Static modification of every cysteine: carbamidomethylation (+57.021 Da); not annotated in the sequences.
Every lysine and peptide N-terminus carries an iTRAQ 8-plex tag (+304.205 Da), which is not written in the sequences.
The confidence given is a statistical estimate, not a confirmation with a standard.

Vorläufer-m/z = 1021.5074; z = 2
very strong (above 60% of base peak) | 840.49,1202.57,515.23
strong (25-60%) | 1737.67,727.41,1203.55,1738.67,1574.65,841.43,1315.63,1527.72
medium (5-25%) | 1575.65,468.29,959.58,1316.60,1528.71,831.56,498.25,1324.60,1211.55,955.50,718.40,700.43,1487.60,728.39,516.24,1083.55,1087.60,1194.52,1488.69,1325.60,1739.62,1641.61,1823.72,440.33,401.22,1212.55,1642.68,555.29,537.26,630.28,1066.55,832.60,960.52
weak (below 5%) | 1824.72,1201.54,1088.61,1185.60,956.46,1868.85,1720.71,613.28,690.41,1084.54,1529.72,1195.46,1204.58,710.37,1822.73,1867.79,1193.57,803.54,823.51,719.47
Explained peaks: y3 +PER (401.22), y4 +N (515.23), y5 +D (630.28), y6 +P (727.41), y7 +L (840.49), y8 +D (955.50), y9 +Q (1083.55), y10 +Q (1211.55), y11 +L (1324.60), y12 +Y (1487.60), y13 +S (1574.65), b1 +Y (468.29), b2 +S (555.29), b3 +Y (718.40), b4 +L (831.56), b5 +Q (959.58), b6 +Q (1087.60), b7 +D (1202.57), b8 +L (1315.63), b10 +PD (1527.72), b11 +N (1641.61), b13 +PE (1867.79), y4-NH3 (498.25), y5-NH3 (613.28), y6-NH3 (710.37), y7-NH3 (823.51), y9-NH3 (1066.55), y10-H2O (1193.57), y10-NH3 (1194.52), b2-H2O (537.26), b3-H2O (700.43), b7-NH3 (1185.60), b12-H2O (1720.71), a1 (440.33), a3 (690.41), a4 (803.54), y4 13C (516.24), b3 13C (719.47), y6 13C (728.39), b4 13C (832.60), y7 13C (841.43), y8 13C (956.46), b5 13C (960.52), y9 13C (1084.54), b6 13C (1088.61), y10-NH3 13C (1195.46), b7 13C (1203.55), y10 13C (1212.55), b8 13C (1316.60), y11 13C (1325.60), y12 13C (1488.69), b10 13C (1528.71), y13 13C (1575.65), b11 13C (1642.68), b13 13C (1868.85)
Best match: YSYLQQDLPDNPER (near certain, 99%)
Modified residues: only the fixed ones
Molecular formula: C83[13C]7H136N23[15N]O30
Calculated mass: 2041.0059 Da
Precursor error: -2.8 ppm
Intensity explained: 88%
Source protein: RING-type E3 ubiquitin transferase (Trim27, A0A0G2K8V4)
Location: 340-353
Neutral mass: 2041.000 Da
Residues whose order the peaks leave open: P12-E13

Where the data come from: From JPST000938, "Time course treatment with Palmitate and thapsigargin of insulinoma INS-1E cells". The origin of the sample is Rattus rattus. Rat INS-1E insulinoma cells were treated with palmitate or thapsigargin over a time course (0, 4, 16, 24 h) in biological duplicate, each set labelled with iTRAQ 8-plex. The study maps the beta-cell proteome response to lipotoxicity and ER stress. Proteolytic enzyme: trypsin. MS/MS on LTQ Orbitrap Velos, fragmentation by CID. Fragments were measured at unit resolution, so match them within 0.5 m/z.